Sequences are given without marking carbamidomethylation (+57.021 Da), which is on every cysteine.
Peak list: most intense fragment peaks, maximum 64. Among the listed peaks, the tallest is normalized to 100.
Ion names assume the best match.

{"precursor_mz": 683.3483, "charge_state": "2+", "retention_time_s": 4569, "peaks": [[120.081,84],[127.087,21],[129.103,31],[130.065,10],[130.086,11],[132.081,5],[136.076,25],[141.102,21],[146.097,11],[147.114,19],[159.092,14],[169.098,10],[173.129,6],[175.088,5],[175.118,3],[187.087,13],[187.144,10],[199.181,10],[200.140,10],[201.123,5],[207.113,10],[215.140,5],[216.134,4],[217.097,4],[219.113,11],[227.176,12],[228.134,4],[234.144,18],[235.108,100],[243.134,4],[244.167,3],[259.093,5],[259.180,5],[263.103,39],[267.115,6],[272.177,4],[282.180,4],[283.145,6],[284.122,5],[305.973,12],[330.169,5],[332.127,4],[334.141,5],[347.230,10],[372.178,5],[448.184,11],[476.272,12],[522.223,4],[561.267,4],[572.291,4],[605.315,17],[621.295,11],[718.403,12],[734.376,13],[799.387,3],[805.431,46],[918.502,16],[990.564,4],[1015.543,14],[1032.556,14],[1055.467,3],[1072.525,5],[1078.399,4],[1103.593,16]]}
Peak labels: {"147.114": "y1 +K", "234.144": "y2 +S", "347.230": "y3 +I", "476.272": "y4 +E", "605.315": "y5 +E", "718.403": "y6 +I", "805.431": "y7 +S", "1032.556": "y9 +NL", "1103.593": "y10 +A", "263.103": "b2 +DF", "334.141": "b3 +A", "448.184": "b4 +N", "561.267": "b5 +L", "129.103": "y1-H2O", "130.086": "y1-NH3", "216.134": "y2-H2O", "1015.543": "y9-NH3", "235.108": "a2", "173.129": "LS-CO internal", "200.140": "NL-CO internal", "201.123": "LS internal", "215.140": "IE-CO internal", "219.113": "FA internal", "228.134": "NL internal", "243.134": "IE internal", "259.093": "EE internal", "330.169": "SIE internal", "372.178": "IEE internal", "120.081": "Imm-F"}
Peptide call: DFANLSIEEISK (confidence 99%)
Modifications: none
Elemental formula: C60H96N14O22
Monoisotopic mass: 1364.6824 Da
Precursor mass error: -0.2 ppm
Matched intensity: 64%
Bonds covered: 10 of 11
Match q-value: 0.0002
Precursor neutral mass: 1364.682 Da
Order not shown by the fragments: D1-F2

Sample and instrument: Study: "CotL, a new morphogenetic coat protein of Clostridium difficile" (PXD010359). Species sampled: Clostridioides difficile 630. Sample details: strain: 630; material: spores; extract: total spore proteins, urea 8 M. The peptides come from proteins digested with trypsin. Instrument: Q Exactive HF; fragmentation: HCD.